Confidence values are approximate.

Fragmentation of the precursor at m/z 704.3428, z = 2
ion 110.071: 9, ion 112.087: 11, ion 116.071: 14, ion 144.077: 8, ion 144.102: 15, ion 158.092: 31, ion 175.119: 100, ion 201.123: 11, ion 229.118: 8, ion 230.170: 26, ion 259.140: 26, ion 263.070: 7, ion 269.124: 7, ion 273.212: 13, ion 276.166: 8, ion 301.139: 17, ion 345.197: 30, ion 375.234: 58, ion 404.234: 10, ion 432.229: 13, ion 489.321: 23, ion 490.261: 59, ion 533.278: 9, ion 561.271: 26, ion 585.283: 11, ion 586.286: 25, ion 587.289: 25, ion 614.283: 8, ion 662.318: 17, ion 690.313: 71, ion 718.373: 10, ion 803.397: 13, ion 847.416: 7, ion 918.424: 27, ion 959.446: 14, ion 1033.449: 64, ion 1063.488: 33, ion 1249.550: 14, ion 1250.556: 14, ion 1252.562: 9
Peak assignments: 112.09: imm(R-NH3); 158.09: y1-NH3; 175.12: y1; 201.12: internal-VT; 229.12: internal-ID; 230.17: intact tag; 259.14: y2-NH3; 276.17: y2; 345.20: b1; 375.23: y3; 404.23: a2; 432.23: b2; 490.26: y4; 533.28: a3; 561.27: b3; 662.32: a4; 690.31: b4; 718.37: y6; 803.40: b5; 847.42: y7; 918.42: b6; 1033.45: b7; 1063.49: y9
Possible sequences:
#1 [TMT6plex]-DSEEIDDVTR	secure
Elemental formula: C54[13C]4H95N14[15N]O25; Calculated monoisotopic mass: 1406.6728 Da; Intensity explained: 74%; Taxon: Homo sapiens; Precursor neutral mass: 1406.671 Da; Stretches of unproven order: none

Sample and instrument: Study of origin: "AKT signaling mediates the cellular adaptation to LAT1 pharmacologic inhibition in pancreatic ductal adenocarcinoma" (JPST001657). Sample: Homo sapiens. Sample conditions: strain: MIA PaCa-2; material: cells. Enzyme: trypsin. Acquisition instrument: Q Exactive.